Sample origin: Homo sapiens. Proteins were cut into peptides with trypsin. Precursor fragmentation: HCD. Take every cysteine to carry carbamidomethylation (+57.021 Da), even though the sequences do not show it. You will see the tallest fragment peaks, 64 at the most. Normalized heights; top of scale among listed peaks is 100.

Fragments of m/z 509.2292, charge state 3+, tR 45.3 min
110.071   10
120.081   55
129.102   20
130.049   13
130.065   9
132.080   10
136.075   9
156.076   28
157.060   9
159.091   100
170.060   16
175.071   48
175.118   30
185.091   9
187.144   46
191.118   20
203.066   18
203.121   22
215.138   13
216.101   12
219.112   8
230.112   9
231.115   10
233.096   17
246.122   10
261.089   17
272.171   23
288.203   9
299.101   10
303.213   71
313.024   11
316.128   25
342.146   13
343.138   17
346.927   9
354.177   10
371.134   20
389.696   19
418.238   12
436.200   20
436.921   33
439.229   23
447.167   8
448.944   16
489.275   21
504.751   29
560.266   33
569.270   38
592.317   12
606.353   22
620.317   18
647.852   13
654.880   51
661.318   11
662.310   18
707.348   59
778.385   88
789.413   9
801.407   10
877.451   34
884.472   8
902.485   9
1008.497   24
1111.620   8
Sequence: DSWEMVASMADKR
Match confidence: 0.99
Theoretical neutral mass: 1524.6701 Da
Bonds covered: 11 of 12
Source protein: Kelch-like protein 28 (KLHL28, Q9NXS3)
Location: 457-469
Protein's organism: Homo sapiens
Measured neutral mass: 1524.666 Da
Order not shown by the fragments: D1-S2
Peak labels: imm(W) (159.09); a2 (175.07); y1 (175.12); b2 (203.07); internal MV-28 (203.12); internal MV (231.12); internal EM-28 (233.10); internal EM (261.09); y2 (303.21); internal WE (316.13); y6^2 (354.18); b3-18 (371.13); y7^2 (389.70); y3 (418.24); y8^2 (439.23); internal WEM (447.17); y4 (489.28); y9^2 (504.75); y10-18^2 (560.27); y10^2 (569.27); y5 (620.32); y11^2 (662.31); y6 (707.35); y7 (778.39); y8 (877.45); y9 (1008.50)